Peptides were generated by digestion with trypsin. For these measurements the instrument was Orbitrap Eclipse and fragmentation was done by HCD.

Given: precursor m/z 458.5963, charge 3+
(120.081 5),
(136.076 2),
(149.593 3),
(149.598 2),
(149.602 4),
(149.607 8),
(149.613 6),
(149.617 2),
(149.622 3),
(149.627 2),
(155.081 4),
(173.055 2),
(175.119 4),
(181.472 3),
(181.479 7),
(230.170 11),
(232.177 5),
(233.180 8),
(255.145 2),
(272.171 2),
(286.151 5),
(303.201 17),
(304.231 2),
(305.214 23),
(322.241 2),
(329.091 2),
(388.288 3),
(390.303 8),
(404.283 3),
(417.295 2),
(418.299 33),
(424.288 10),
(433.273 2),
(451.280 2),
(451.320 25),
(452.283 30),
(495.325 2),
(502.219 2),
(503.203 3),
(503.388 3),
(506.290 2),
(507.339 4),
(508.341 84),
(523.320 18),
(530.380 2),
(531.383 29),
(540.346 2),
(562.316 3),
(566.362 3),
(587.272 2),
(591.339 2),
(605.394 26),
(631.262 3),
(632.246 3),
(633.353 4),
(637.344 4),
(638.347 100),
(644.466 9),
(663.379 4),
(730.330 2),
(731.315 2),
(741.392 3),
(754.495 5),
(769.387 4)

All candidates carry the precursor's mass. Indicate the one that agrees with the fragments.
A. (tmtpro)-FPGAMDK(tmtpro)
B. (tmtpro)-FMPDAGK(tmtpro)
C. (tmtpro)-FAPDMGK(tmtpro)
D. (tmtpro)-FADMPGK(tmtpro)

Answer: D

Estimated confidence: 98%
Fragment ions:
mz,ion
120.081,immonium F
155.081,internal PG
303.201,y3^2
305.214,intact tag
424.288,a1
451.320,y1
452.283,b1
495.325,a2
508.341,y2
523.320,b2
605.394,y3
638.347,b3
741.392,a4
769.387,b4